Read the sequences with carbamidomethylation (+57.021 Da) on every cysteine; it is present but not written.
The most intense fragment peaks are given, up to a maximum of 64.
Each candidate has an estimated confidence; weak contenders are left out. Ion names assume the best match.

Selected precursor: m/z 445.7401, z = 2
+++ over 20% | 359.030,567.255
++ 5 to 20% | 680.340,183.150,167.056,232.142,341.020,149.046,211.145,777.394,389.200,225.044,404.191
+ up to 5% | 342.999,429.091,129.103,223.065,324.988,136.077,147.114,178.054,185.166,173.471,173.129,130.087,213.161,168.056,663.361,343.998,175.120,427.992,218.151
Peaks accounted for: 175.120 y1, 232.142 y2, 404.191 y4, 567.255 y5, 680.340 y6, 777.394 y7, 389.200 y7++, 211.145 b2, 183.150 a2, 136.077 immonium Y
Candidate peptides:
1. LPLYGDGR 0.99
Modified residues: none
Formula: C40H63N11O12
Calculated monoisotopic mass: 889.4658 Da
Error: -0.1 ppm
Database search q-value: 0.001
Measured neutral mass: 889.466 Da

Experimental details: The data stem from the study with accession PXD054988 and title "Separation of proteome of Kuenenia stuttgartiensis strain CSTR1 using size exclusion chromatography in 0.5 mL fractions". Species: Candidatus Kuenenia stuttgartensis. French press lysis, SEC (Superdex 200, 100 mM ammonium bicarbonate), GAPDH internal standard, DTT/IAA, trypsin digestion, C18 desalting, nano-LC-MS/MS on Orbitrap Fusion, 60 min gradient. Recorded for this sample: run type: fraction series; strain: CSTR1; material: cell extract; extract: size exclusion fraction F17 (0.5 mL); fraction: F17. The proteins were cleaved with trypsin. Instrument used: Orbitrap Fusion. Fragmentation used: HCD.